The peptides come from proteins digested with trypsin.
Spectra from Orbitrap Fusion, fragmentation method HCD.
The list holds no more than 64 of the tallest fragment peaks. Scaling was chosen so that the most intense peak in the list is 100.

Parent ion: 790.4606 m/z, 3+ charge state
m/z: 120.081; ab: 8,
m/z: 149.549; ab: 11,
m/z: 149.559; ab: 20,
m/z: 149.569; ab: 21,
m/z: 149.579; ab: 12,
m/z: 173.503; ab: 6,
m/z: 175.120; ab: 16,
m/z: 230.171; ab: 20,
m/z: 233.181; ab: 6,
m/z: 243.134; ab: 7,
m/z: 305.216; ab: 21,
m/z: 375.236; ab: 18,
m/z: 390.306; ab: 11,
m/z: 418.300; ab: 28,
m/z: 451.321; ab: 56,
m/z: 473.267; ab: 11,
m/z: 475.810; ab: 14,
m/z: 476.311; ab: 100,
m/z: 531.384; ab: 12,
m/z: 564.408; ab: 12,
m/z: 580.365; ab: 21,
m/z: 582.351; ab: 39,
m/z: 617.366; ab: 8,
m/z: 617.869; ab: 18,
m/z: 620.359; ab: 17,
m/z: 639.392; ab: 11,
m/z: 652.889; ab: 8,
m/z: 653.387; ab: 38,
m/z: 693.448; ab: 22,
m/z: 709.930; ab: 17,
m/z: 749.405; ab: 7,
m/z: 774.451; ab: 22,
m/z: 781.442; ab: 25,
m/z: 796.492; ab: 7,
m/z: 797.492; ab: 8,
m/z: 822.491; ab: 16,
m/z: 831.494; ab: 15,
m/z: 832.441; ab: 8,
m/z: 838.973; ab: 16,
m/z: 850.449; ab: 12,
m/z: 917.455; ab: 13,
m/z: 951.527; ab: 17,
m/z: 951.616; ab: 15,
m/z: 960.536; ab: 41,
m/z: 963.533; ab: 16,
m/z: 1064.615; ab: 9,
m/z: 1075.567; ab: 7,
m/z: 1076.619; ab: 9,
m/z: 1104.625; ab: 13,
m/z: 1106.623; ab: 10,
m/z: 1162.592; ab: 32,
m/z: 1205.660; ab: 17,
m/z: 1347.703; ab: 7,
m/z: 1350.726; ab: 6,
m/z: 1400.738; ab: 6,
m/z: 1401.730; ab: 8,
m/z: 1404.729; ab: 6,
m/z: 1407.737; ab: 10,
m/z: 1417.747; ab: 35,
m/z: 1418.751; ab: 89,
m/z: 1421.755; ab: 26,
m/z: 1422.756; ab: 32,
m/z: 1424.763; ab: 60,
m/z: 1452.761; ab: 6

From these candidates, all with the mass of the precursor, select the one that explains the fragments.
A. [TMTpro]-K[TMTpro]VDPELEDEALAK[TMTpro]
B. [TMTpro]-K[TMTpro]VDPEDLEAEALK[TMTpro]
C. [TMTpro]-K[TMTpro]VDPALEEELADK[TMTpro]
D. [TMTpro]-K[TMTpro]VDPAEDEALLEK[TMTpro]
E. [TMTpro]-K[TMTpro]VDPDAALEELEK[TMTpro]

Candidate E, [TMTpro]-K[TMTpro]VDPDAALEELEK[TMTpro]. Matched b and y ions stand at 5 for A, 5 for B, 4 for C, 7 for D and 14 for E.

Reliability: confident
Peak identities: 476.31 -> b3++; 451.32 -> y1+; 582.35 -> b5++; 653.39 -> b7++; 693.45 -> y3+; 774.45 -> b9++; 305.22 -> whole tag; 580.37 -> y2+; 617.87 -> b6++; 951.53 -> y5+; 709.93 -> b8++; 822.49 -> y4+; 838.97 -> b10++; 951.62 -> b3+; 1064.62 -> y6+; 243.13 -> int. LE
Looks chimeric with: [TMTpro]-LSDETLLEISR (2+), giving 175.12 -> y1+; 375.24 -> y3+; 617.37 -> y5+; 620.36 -> b3+; 749.41 -> b4+; 831.49 -> y7+; 850.45 -> b5+; 960.54 -> y8+; 963.53 -> b6+; 1075.57 -> y9+; 1076.62 -> b7+; 1162.59 -> y10+; 1205.66 -> b8+